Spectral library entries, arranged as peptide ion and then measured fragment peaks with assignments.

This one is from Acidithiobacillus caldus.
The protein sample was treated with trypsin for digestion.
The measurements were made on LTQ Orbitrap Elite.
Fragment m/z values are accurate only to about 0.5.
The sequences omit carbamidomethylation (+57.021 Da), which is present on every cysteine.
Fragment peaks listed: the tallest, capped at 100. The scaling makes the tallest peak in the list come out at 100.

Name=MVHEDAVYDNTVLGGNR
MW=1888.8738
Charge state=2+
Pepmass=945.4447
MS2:
'346.13','2' "y3"
'350.18','2' "b3-H2O"
'351.20','1'
'355.25','1'
'368.16','7' "b3"
'394.20','3'
'403.25','13' "y4"
'404.23','2' "y4 isotope"
'453.16','2'
'458.27','1'
'469.22','2'
'481.31','1'
'497.26','6' "b4"
'499.30','2' "y5-NH3"
'516.34','13' "y5"
'526.42','2'
'552.30','7'
'556.38','2'
'567.37','2'
'594.38','2'
'607.38','1'
'612.32','10' "b5"
'613.35','6'
'615.43','8' "y6"
'665.33','3' "b6-H2O"
'683.38','28' "b6"
'684.41','4' "b6 isotope"
'692.89','3'
'693.36','5'
'693.82','5'
'716.45','6' "y7"
'728.38','4'
'728.98','3'
'754.47','10' "a7"
'782.43','48' "b7"
'783.43','8' "b7 isotope"
'813.55','5' "y8-NH3"
'821.52','4' "y15-H2O 2+"
'821.96','6'
'830.51','100' "y8"
'830.97','51'
'831.52','17'
'902.57','6'
'923.46','7'
'926.64','8'
'927.58','11' "y9-H2O"
'928.03','12'
'928.52','19' "y9-NH3"
'936.57','11' "precursor-H2O 2+"
'937.04','9'
'1060.57','16' "b9"
'1061.57','6' "b9 isotope"
'1090.65','2' "y10-H2O"
'1091.60','4' "y10-NH3"
'1108.62','73' "y10"
'1109.63','26' "y10 isotope"
'1109.96','2'
'1144.60','2'
'1174.56','3' "b10"
'1175.65','2' "b10 isotope"
'1190.72','2' "y11-NH3"
'1207.69','33' "y11"
'1208.67','13' "y11 isotope"
'1257.61','2' "b11-H2O"
'1258.56','1'
'1275.55','3' "b11"
'1276.60','2' "b11 isotope"
'1278.75','22' "y12"
'1279.72','9' "y12 isotope"
'1330.64','2'
'1356.70','8' "b12-H2O"
'1357.56','3'
'1374.67','9' "b12"
'1375.63','3' "b12 isotope"
'1375.88','2'
'1393.77','19' "y13"
'1394.77','10' "y13 isotope"
'1469.73','2' "b13-H2O"
'1487.75','19' "b13"
'1488.75','13' "b13 isotope"
'1505.72','2'
'1506.81','1'
'1522.77','15' "y14"
'1523.76','10' "y14 isotope"
'1544.86','1'
'1545.81','5'
'1602.98','1'
'1715.83','1' "b16"
'1716.81','2'
Assignment confidence: secure

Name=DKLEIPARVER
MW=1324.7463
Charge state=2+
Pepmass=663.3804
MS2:
'226.07','1'
'243.05','1'
'339.21','2' "b3-H2O"
'340.11','2'
'358.19','1'
'420.75','18' "y7 2+"
'421.29','1'
'468.31','3' "b4-H2O"
'485.30','3' "y8 2+"
'486.31','2'
'488.29','1'
'488.69','2'
'541.81','3' "y9 2+"
'571.35','4' "a5"
'599.23','5' "b5"
'605.89','100' "y10 2+"
'606.33','17'
'633.38','4'
'653.77','6'
'654.38','18' "precursor-H2O 2+"
'654.86','20'
'655.47','3'
'710.41','13' "y6-NH3"
'710.80','1'
'727.42','6' "y6"
'808.55','2'
'823.43','3' "y7-NH3"
'840.57','7' "y7"
'907.64','1'
'909.46','2'
'952.47','2' "y8-NH3"
'967.52','5'
'968.55','3'
'1012.54','2'
'1022.56','2' "b9"
'1036.60','5'
'1037.55','2'
'1065.64','2'
'1151.58','16' "b10"
'1152.56','2' "b10 isotope"
Assignment confidence: secure

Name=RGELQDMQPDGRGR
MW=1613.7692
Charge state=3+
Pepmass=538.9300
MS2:
'172.13','2'
'175.04','1'
'199.02','1'
'201.96','1'
'205.46','2'
'214.06','2'
'215.05','1'
'223.05','41' "y4 2+"
'223.55','5'
'232.08','3' "y2"
'237.06','1'
'243.05','1'
'255.11','2'
'260.04','3'
'274.13','1'
'289.10','2'
'312.11','1'
'320.56','1'
'329.13','15' "y6 2+"
'329.63','5'
'343.22','2' "b3"
'350.15','2'
'362.05','2'
'384.63','1'
'392.64','7'
'393.21','7' "y7 2+"
'441.20','7'
'445.17','6' "y4"
'456.25','5' "b4"
'457.21','3'
'458.72','100' "y8 2+"
'459.21','43'
'459.63','11'
'516.84','7'
'517.30','6'
'527.60','6'
'529.71','10'
'530.23','6'
'532.89','6'
'533.28','10' "precursor-H2O 3+"
'533.55','6'
'575.35','5'
'584.22','4' "b5"
'584.46','2'
'636.82','6' "y11 2+"
'637.31','4'
'639.30','12' "y6-H2O"
'640.33','23' "y6-NH3"
'641.32','6' "y6-NH3 isotope"
'657.32','13' "y6"
'692.87','3'
'699.36','67' "b6"
'700.32','22' "b6 isotope"
'720.80','3'
'729.82','7' "y13 2+"
'730.36','7'
'733.89','4'
'769.86','2'
'778.35','8'
'778.88','7'
'830.40','6' "b7"
'831.49','4' "b7 isotope"
'834.30','1'
'876.47','2'
'916.43','1' "y8"
'958.52','4' "b8"
'1153.41','2'
'1170.53','14' "b10"
'1171.47','8' "b10 isotope"
'1172.53','3'
Assignment confidence: secure

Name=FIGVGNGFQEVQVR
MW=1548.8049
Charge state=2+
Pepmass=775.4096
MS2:
'231.05','1'
'233.12','8' "a2"
'234.97','1'
'242.13','2'
'244.10','1'
'260.17','4'
'261.18','9' "b2"
'274.21','9' "y2"
'289.17','7'
'298.16','4'
'318.20','10' "b3"
'348.25','4'
'349.25','4'
'375.29','4'
'384.26','4' "y3-H2O"
'389.30','21' "a4"
'392.23','16'
'402.30','44' "y3"
'417.31','9' "b4"
'434.23','6'
'444.26','6'
'446.30','5' "a5"
'492.26','7'
'501.40','39' "y4"
'502.40','8' "y4 isotope"
'518.29','6'
'547.42','10'
'548.40','7'
'571.39','18' "b6-NH3"
'605.35','44'
'622.40','38'
'628.42','26' "b7-NH3"
'630.48','53' "y5"
'636.92','45'
'645.43','85' "b7"
'645.94','32'
'661.39','22'
'700.48','12'
'758.51','90' "y6"
'760.86','91'
'761.15','91'
'761.49','89'
'764.12','50'
'765.99','56'
'766.49','100' "precursor-H2O 2+"
'766.98','100'
'824.52','17'
'851.51','91'
'852.02','93'
'852.53','36'
'877.02','21'
'888.60','15' "y7-NH3"
'905.57','21' "y7"
'908.55','22'
'909.04','16'
'955.61','15'
'958.04','19'
'958.57','31'
'962.63','62' "y8"
'963.62','23' "y8 isotope"
'1009.59','19'
'1045.56','29'
'1070.59','36'
'1076.65','40' "y9"
'1080.61','50'
'1081.10','65'
'1081.59','48'
'1089.60','34'
'1133.68','89' "y10"
'1134.66','29' "y10 isotope"
'1148.67','17' "b11"
'1149.62','5' "b11 isotope"
'1157.71','5'
'1201.74','4'
'1202.66','3'
'1215.74','5' "y11-NH3"
'1232.79','10' "y11"
'1233.72','7' "y11 isotope"
'1268.70','8'
'1271.69','9' "y12-H2O"
'1276.75','11' "b12"
'1288.82','9'
'1289.76','28' "y12"
'1290.77','9' "y12 isotope"
'1320.65','6'
'1359.78','4'
'1374.88','5'
'1375.76','10' "b13"
'1376.90','3' "b13 isotope"
'1401.93','17'
'1402.72','9'
'1403.98','4'
'1555.73','1'
'1556.56','3'
Assignment confidence: secure

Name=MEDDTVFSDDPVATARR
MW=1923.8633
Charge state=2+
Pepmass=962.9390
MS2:
'350.11','1'
'362.34','1'
'377.31','1'
'385.27','1'
'385.75','10'
'386.23','4'
'413.21','2'
'431.28','1'
'443.35','4' "y8 2+"
'443.76','5'
'463.36','2'
'486.34','2'
'491.21','2' "b4"
'496.23','1'
'524.28','1'
'545.25','2'
'557.42','2' "y5-NH3"
'560.25','1'
'574.37','2'
'592.19','2'
'596.39','24'
'597.44','7'
'614.45','17'
'615.42','3'
'647.33','2'
'666.56','2'
'673.34','4'
'691.33','13' "b6"
'711.45','5'
'717.96','23' "y13 2+"
'718.47','18'
'718.95','8'
'752.57','8' "y7-H2O"
'753.53','9' "y7-NH3"
'770.58','100' "y7"
'771.54','30' "y7 isotope"
'772.61','5'
'775.46','29' "y14 2+"
'775.99','13'
'776.42','6'
'832.95','14' "y15 2+"
'833.47','3'
'834.60','4'
'838.43','6' "b7"
'868.61','7' "y8-NH3"
'885.56','19' "y8"
'886.62','7' "y8 isotope"
'899.63','11'
'920.56','32'
'945.53','12'
'946.51','21'
'954.06','11' "precursor-H2O 2+"
'954.53','8'
'954.97','7'
'1022.48','3' "b9-H2O"
'1023.54','1' "b9-H2O isotope"
'1024.47','1'
'1040.44','5' "b9"
'1041.48','4' "b9 isotope"
'1042.43','1'
'1070.38','2'
'1088.03','2'
'1100.64','3'
'1101.53','2'
'1102.72','2'
'1137.47','7' "b10-H2O"
'1138.49','2' "b10-H2O isotope"
'1155.53','20' "b10"
'1156.57','8' "b10 isotope"
'1175.63','2'
'1217.78','5' "y11-NH3"
'1218.67','6'
'1219.76','2'
'1222.73','1'
'1229.64','1'
'1234.72','1'
'1235.58','1'
'1343.64','2'
'1497.48','1'
'1665.73','2'
'1750.66','1'
'1751.81','1'
'1770.79','2'
Assignment confidence: secure

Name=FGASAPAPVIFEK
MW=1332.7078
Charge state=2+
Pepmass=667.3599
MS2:
'205.13','1'
'251.13','1'
'276.14','2'
'287.11','1'
'288.21','2'
'300.11','3'
'328.14','2'
'345.15','9' "b4-H2O"
'363.13','2'
'364.21','2'
'371.16','3'
'389.19','4'
'406.20','6'
'416.17','11' "b5-H2O"
'423.18','4' "y3"
'434.17','27' "b5"
'435.15','4' "b5 isotope"
'474.29','2'
'475.14','2'
'515.28','2'
'544.30','2'
'545.32','4'
'565.87','2'
'588.79','3'
'598.39','7'
'625.30','6'
'636.36','8'
'649.89','9'
'651.17','8'
'658.35','20' "precursor-H2O 2+"
'658.82','42'
'659.34','10'
'698.43','7'
'732.39','3' "y6"
'754.91','4'
'756.30','2'
'757.73','2'
'772.41','4'
'773.44','2'
'790.34','3'
'799.53','2'
'808.97','2'
'810.71','2'
'829.29','2'
'846.43','3'
'886.03','2'
'886.48','2'
'888.40','2'
'893.38','3' "b10-H2O"
'900.48','100' "y8"
'901.50','45' "y8 isotope"
'970.48','3'
'971.49','10' "y9"
'972.54','2' "y9 isotope"
'988.56','2'
'992.47','2'
'1004.56','4'
'1040.53','1'
'1045.58','5'
'1046.51','4'
'1057.52','2'
'1058.53','6'
'1059.47','1'
'1075.38','1'
'1170.60','2'
'1187.59','1' "b12"
'1188.66','2'
Assignment confidence: secure